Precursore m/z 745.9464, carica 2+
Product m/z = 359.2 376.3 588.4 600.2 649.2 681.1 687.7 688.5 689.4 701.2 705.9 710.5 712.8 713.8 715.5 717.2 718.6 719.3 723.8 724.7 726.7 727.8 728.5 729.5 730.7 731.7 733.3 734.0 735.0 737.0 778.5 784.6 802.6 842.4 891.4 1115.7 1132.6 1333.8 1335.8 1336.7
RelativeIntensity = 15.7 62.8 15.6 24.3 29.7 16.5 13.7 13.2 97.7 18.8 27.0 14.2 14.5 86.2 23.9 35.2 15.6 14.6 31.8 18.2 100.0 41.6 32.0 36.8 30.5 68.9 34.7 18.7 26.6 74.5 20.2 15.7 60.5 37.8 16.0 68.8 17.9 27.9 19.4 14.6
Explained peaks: 376.3 = y1 +K(+229.16), 689.4 = y4 +PSE, 802.6 = y5 +I, 588.4 = b3 +(+229.16)-TSK(+42.01), 1115.7 = b8, 359.2 = y1-NH3, 784.6 = b5-H2O or y5-H2O, 737.0 = precursor-H2O++
Peptide call: (+229.16)-TSK(+42.01)TIPSEK(+229.16)
Confidence: 60%
Other possibilities: none close
Neutral mass: 1489.878 Da

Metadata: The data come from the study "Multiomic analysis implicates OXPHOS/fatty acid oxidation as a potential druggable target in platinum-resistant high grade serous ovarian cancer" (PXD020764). Derived from Homo sapiens. Recorded for this sample: material: cells; health: high grade serous ovarian cancer; extract: acetyl-lysine peptide enrichment (acetylome); multiplexed conditions: cell line pairs (platinum-sensitive and resistant), carboplatin 8 h, 24 h or vehicle, plus bridge channel. The protein sample was treated with trypsin for digestion. The mass spectrometer used was Orbitrap Fusion, with CID as the fragmentation method. Fragment masses are of low resolution, good to about 0.5 m/z.